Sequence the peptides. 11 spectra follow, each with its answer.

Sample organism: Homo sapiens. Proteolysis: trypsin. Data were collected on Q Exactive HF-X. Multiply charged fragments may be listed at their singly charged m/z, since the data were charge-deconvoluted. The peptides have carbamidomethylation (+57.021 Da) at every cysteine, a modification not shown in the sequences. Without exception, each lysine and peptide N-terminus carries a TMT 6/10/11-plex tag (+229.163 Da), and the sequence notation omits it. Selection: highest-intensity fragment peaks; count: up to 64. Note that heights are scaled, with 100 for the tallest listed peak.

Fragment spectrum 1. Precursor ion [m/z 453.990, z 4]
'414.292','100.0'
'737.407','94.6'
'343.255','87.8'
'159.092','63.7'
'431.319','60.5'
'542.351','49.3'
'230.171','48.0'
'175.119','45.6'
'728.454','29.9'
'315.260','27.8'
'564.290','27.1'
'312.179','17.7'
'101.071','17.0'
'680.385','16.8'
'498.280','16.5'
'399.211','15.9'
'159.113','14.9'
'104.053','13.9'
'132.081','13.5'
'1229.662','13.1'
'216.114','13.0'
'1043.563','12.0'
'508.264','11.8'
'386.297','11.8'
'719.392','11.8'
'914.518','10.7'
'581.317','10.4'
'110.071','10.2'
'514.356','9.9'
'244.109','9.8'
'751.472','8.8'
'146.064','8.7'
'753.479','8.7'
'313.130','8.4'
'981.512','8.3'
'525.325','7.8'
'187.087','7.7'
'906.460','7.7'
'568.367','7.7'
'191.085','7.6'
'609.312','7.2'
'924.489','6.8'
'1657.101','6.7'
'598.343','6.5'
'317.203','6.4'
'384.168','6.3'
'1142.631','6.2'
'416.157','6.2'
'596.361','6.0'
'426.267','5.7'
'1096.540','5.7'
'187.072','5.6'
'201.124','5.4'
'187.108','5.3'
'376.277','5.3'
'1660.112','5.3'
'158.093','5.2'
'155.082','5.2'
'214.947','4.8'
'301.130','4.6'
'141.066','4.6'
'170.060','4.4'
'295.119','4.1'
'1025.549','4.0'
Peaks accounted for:
414.292,b2+
343.255,b1+
159.092,imm(W)
542.351,b3+
230.171,whole tag
175.119,y1+
315.260,a1+
312.179,y2+
101.071,imm(Q)
498.280,y4+
399.211,y3+
159.113,VS-CO internal
104.053,imm(M)
216.114,GW-CO internal
386.297,a2+
110.071,imm(H)
514.356,a3+
244.109,GW internal
525.325,b3-NH3+
187.108,VS internal
158.093,y1-NH3+
301.130,GWG internal
Top hit: LAQENGWGVMVSHR (near certain, 99%)
Elemental formula: C76[13C]4H126N23[15N]O22S | From protein: Gamma-enolase (ENO2, P09104) | Location: 359-372 | Species: Homo sapiens

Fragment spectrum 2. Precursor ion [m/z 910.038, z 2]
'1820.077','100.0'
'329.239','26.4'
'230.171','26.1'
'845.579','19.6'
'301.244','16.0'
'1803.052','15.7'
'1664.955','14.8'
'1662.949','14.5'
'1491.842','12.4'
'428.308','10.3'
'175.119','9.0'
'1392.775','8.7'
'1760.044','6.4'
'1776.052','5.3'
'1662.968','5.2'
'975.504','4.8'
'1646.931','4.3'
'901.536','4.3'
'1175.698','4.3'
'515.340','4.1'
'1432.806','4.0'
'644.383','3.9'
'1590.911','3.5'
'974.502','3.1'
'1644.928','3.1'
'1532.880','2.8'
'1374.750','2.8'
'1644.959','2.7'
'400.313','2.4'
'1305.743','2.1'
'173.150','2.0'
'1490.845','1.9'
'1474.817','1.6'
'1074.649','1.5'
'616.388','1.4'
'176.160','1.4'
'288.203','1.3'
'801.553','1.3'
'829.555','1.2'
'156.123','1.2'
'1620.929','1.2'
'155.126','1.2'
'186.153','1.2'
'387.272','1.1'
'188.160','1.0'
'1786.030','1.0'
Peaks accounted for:
329.239,b1+
230.171,whole tag
845.579,y5+
301.244,a1+
428.308,b2+
175.119,y1+
1175.698,y8+
515.340,b3+
1432.806,b9+
644.383,b4+
974.502,b7+
1374.750,y10-NH3+
1644.959,b11+
400.313,a2+
1490.845,y11+
1074.649,y7+
616.388,a4+
288.203,y2+
387.272,y3+
Top hit: VVSETNDTKVLR (near certain, 99%)
Elemental formula: C73[13C]8H141N19[15N]2O25 | From protein: Keratin, type I cytoskeletal 18 (KRT18, P05783) | Location: 418-429 | Species: Homo sapiens

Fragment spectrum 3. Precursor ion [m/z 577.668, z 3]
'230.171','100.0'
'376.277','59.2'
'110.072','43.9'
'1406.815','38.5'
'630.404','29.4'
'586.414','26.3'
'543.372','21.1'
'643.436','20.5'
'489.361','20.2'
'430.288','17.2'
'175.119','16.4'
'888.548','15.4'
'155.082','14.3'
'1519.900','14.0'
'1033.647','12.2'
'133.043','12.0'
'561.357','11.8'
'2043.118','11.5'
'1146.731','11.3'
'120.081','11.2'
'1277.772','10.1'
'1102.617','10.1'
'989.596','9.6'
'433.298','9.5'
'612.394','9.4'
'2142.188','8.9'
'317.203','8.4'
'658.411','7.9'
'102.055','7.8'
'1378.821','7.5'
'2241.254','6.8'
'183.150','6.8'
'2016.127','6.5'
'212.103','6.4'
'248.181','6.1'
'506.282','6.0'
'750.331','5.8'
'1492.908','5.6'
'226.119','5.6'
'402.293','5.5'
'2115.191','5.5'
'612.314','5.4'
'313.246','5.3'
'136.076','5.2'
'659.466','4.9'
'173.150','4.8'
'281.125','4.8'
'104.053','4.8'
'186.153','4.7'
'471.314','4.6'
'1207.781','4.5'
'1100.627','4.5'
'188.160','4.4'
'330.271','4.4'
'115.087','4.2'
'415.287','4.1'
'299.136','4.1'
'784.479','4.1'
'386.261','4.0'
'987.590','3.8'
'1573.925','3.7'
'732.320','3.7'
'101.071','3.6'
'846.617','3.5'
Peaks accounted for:
230.171,whole tag
376.277,y1+
630.404,b4+
586.414,y3+
543.372,b3+
643.436,y4+
489.361,y2+
430.288,b2+
133.043,imm(C(cam))
612.394,b4-H2O+
317.203,b1+
212.103,PGG internal
402.293,a2+
299.136,SPGG internal
784.479,b6+
Top hit: SILSPGGSCGPIK (near certain, 99%)
Elemental formula: C70[13C]8H133N17[15N]2O22S | From protein: General transcription factor II-I (GTF2I, P78347) | Location: 207-219 | Species: Homo sapiens

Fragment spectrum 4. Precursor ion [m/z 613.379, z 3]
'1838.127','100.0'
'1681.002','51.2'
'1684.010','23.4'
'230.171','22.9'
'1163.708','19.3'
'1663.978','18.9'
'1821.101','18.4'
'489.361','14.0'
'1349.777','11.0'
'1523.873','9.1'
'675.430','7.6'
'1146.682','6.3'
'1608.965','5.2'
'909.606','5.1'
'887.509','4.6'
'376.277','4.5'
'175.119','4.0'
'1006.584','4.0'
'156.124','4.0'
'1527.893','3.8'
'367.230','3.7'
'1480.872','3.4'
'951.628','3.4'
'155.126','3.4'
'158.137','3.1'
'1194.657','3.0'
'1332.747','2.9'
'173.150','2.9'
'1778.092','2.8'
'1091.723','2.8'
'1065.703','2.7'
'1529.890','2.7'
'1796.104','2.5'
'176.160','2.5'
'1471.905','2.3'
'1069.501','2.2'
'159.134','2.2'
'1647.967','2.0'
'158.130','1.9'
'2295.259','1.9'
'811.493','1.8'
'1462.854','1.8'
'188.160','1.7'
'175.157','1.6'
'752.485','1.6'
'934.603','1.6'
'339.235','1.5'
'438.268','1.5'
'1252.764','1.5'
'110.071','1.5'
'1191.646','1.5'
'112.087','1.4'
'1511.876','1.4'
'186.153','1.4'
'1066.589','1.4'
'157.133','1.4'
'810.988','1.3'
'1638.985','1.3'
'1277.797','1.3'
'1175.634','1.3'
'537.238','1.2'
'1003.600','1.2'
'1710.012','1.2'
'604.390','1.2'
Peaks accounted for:
1838.127,prec+
230.171,whole tag
1163.708,b6+
489.361,y2+
1349.777,b8+
675.430,y4+
1146.682,b6-NH3+
887.509,y6+
376.277,y1+
367.230,b1+
951.628,b4+
1332.747,b8-NH3+
1471.905,y9+
1462.854,b9+
934.603,b4-NH3+
339.235,a1+
438.268,b2+
110.071,imm(H)
112.087,imm(R-NH3)
604.390,y3+
Top hit: HAKRPDADLK (near certain, 99%)
Elemental formula: C73[13C]12H143N20[15N]3O21 | From protein: Calnexin (CANX, P27824) | Location: 218-227 | Species: Homo sapiens

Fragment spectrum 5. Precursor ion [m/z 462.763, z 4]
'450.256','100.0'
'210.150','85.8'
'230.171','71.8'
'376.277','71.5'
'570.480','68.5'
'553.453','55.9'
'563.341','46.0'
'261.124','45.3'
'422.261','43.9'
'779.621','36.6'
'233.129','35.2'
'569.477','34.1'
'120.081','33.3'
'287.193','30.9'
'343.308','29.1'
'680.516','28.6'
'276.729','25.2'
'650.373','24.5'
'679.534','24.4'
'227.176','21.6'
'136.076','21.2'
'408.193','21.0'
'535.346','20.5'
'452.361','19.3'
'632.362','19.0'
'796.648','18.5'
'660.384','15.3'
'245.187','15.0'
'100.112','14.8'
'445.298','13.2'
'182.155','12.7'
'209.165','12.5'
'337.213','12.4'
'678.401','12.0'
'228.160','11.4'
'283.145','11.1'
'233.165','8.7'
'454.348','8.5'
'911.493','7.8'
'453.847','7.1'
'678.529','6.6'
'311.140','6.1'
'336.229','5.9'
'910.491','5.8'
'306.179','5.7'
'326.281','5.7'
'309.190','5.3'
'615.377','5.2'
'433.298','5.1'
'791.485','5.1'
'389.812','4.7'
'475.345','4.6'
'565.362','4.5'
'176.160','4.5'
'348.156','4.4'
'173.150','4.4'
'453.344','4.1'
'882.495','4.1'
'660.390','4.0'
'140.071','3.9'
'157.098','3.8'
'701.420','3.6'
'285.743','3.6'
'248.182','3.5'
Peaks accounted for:
450.256,b2+
230.171,whole tag
376.277,y1+
563.341,b3+
422.261,a2+
120.081,imm(F)
287.193,b1+
650.373,b4+
136.076,imm(Y)
408.193,PYF internal
535.346,a3+
632.362,b4-H2O+
445.298,y2-H2O+
678.401,y4+
910.491,b6+
791.485,y5+
348.156,SPY internal
882.495,a6+
660.390,y4-H2O+
Top hit: GYISPYFINTSK (near certain, 99%)
Elemental formula: C82[13C]8H136N16[15N]2O23 | From protein: 60 kDa heat shock protein, mitochondrial (HSPD1, P10809) | Location: 222-233 | Species: Homo sapiens

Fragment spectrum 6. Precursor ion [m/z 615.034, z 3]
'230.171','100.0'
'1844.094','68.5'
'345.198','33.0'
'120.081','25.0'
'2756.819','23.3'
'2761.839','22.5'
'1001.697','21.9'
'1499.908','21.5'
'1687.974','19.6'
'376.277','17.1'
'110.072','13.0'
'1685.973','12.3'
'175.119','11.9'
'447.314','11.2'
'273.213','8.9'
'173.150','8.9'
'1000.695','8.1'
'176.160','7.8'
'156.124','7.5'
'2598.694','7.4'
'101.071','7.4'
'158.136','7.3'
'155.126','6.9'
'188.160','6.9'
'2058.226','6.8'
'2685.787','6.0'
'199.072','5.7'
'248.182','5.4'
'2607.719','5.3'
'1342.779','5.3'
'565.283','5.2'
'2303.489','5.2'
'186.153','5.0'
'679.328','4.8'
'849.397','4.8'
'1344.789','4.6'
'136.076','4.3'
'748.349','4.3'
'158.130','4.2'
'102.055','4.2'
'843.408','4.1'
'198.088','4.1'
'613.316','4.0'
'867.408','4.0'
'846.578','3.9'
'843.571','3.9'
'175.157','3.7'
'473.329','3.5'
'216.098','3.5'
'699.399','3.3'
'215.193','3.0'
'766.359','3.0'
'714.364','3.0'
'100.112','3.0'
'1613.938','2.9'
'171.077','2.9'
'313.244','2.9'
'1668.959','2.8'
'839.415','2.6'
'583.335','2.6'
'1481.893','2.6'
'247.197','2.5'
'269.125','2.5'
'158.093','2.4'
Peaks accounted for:
230.171,whole tag
345.198,b1+
376.277,y1+
447.314,y2+
1000.695,y5+
102.055,imm(E)
843.408,b6+
613.316,b4+
714.364,b5+
Top hit: DPGNTEPVKAK (very likely, 90%)
Elemental formula: C73[13C]12H142N17[15N]3O24 | From protein: Pre-rRNA-processing protein TSR1 homolog (TSR1, Q2NL82) | Location: 601-611 | Species: Homo sapiens

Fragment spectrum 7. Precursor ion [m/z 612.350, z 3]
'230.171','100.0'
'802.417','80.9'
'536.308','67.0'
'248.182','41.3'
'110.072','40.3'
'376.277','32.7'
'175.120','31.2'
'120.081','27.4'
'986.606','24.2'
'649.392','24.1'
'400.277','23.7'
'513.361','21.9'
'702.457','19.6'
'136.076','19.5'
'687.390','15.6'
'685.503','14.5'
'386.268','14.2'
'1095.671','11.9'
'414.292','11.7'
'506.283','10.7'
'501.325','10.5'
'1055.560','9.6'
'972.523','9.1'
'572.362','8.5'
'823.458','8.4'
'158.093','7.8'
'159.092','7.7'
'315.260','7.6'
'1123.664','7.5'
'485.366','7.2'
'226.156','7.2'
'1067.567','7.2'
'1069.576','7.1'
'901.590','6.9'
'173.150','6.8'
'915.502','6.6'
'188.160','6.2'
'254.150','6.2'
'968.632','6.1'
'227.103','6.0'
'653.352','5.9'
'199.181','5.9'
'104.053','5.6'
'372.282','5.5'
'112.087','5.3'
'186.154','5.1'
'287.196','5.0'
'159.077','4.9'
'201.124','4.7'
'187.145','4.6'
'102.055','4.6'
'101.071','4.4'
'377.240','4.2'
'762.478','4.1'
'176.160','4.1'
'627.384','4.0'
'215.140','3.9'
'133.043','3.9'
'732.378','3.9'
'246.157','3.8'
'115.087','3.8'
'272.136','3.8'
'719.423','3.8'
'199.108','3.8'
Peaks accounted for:
230.171,whole tag
802.417,b6+
536.308,y2+
376.277,y1+
649.392,y3+
687.390,b5+
414.292,b2+
501.325,b3+
1055.560,b9-H2O+
972.523,b8+
572.362,b4+
315.260,a1+
915.502,b7+
762.478,y4+
133.043,imm(C(cam))
Top hit: LASADDIGTLICK (near certain, 99%)
Elemental formula: C74[13C]8H141N17[15N]2O25S | From protein: Nucleosome-remodeling factor subunit BPTF (BPTF, Q12830) | Location: 1346-1358 | Species: Homo sapiens

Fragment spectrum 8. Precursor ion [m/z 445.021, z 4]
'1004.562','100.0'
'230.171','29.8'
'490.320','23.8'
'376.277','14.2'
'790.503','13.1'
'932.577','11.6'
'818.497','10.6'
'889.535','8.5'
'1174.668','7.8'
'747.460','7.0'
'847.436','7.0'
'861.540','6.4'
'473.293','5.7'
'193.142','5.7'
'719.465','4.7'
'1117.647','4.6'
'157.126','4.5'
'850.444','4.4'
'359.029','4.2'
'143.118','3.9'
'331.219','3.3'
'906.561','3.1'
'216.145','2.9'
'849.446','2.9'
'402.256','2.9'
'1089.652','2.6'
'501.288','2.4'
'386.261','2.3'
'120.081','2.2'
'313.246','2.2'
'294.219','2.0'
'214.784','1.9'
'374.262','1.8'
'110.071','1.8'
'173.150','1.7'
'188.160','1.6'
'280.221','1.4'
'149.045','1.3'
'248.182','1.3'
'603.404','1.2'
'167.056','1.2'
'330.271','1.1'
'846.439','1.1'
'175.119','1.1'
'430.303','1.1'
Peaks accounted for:
1004.562,b5+
230.171,whole tag
490.320,y2+
376.277,y1+
790.503,a3+
818.497,b3+
889.535,b4+
1174.668,b7+
747.460,b2+
861.540,a4+
473.293,y2-NH3+
719.465,a2+
1117.647,b6+
1089.652,a6+
294.219,b1++
603.404,y3+
Top hit: KCAADLGLNK (near certain, 99%)
Elemental formula: C69[13C]12H140N17[15N]3O21S | From protein: Adenosine 5'-monophosphoramidase HINT1 (HINT1, P49773) | Location: 83-92 | Species: Homo sapiens

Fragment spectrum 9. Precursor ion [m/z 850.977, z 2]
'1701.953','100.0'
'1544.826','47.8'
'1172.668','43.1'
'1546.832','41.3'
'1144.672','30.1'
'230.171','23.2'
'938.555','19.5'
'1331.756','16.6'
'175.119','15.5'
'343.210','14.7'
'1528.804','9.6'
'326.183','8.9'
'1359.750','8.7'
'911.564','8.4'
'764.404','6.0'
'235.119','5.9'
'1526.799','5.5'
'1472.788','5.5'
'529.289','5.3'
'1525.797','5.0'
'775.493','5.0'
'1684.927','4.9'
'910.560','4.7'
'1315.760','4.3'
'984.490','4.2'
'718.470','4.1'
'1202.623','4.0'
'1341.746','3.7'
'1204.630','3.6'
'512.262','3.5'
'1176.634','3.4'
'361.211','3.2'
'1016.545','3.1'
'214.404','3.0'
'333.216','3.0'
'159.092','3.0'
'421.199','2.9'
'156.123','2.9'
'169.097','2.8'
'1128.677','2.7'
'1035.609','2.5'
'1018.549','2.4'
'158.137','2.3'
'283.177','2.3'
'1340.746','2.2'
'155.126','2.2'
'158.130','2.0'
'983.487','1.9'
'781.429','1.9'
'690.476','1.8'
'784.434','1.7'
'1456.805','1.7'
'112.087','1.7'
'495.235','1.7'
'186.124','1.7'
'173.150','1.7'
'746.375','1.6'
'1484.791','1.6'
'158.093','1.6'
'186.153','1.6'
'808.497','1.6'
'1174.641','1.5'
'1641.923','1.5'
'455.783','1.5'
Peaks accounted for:
1172.668,b6+
1144.672,a6+
230.171,whole tag
938.555,b4+
175.119,y1+
343.210,y3+
326.183,y3-NH3+
529.289,y4+
775.493,b3+
910.560,a4+
718.470,b2+
512.262,y4-NH3+
361.211,b1+
333.216,a1+
159.092,imm(W)
421.199,PHW internal
1035.609,b5+
1340.746,y9+
983.487,y8+
690.476,a2+
112.087,imm(R-NH3)
746.375,y6-NH3+
158.093,y1-NH3+
Top hit: MKGYPHWPAR (near certain, 99%)
Elemental formula: C74[13C]8H123N19[15N]2O16S

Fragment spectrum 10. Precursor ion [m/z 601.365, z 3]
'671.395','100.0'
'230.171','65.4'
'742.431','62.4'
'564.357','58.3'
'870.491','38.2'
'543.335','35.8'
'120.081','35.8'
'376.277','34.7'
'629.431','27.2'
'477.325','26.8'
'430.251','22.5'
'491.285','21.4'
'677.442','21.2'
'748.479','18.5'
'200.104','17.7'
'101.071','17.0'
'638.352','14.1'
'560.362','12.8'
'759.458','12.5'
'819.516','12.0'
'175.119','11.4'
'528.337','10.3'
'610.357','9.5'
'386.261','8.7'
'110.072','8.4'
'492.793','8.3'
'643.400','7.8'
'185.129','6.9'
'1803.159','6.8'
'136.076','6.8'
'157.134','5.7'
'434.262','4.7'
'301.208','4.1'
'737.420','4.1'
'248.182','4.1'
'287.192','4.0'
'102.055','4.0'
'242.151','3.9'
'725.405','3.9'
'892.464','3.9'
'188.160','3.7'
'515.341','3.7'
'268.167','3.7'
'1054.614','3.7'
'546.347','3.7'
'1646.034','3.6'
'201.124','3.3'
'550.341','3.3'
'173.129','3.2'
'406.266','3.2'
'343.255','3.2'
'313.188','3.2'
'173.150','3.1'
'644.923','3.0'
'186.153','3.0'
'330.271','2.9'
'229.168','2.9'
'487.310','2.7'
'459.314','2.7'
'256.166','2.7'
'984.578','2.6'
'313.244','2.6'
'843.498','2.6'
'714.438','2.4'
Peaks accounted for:
671.395,b4+
230.171,whole tag
742.431,b5+
564.357,y3+
870.491,b6+
543.335,b3+
376.277,y1+
477.325,y2+
430.251,b2+
677.442,y4+
748.479,y5+
200.104,QA internal
101.071,imm(Q)
819.516,y6+
643.400,a4+
185.129,LA internal
157.134,LA-CO internal
301.208,b1+
102.055,imm(E)
242.151,LQ internal
725.405,b5-NH3+
515.341,a3+
1054.614,b8+
546.347,y3-H2O+
201.124,LS internal
173.129,LS-CO internal
313.188,LQA internal
459.314,y2-H2O+
256.166,LAA internal
714.438,a5+
Top hit: AELQAQLAALSTK (near certain, 99%)
Elemental formula: C74[13C]8H142N18[15N]2O24 | From protein: Golgin subfamily A member 3 (GOLGA3, Q08378) | Location: 436-448 | Species: Homo sapiens

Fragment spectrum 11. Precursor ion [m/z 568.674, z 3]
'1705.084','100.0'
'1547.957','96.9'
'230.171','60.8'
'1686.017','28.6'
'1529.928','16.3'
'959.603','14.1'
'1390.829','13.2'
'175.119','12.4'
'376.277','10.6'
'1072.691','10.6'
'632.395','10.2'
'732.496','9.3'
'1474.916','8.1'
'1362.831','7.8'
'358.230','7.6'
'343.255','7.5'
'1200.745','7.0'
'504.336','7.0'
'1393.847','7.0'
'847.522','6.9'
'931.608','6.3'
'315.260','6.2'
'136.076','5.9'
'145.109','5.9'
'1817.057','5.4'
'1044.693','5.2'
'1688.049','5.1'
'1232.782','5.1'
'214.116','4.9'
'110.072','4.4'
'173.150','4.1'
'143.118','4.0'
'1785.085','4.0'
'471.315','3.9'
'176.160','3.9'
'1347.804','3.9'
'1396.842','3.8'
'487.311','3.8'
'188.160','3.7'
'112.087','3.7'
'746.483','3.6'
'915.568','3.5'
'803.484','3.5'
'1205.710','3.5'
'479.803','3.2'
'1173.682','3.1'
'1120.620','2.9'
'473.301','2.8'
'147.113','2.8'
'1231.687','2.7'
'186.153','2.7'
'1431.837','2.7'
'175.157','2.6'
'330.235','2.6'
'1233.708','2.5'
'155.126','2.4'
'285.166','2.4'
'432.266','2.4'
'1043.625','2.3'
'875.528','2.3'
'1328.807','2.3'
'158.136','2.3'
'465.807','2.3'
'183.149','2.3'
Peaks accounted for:
230.171,whole tag
175.119,y1+
732.496,y4+
358.230,b1+
847.522,y5+
471.315,b2+
112.087,imm(R-NH3)
1120.620,y8+
330.235,a1+
1233.708,y9+
Top hit: QILSADDKTVR (very likely, 90%)
Elemental formula: C68[13C]8H132N18[15N]2O23 | From protein: Serine-threonine kinase receptor-associated protein (STRAP, Q9Y3F4) | Location: 157-167 | Species: Homo sapiens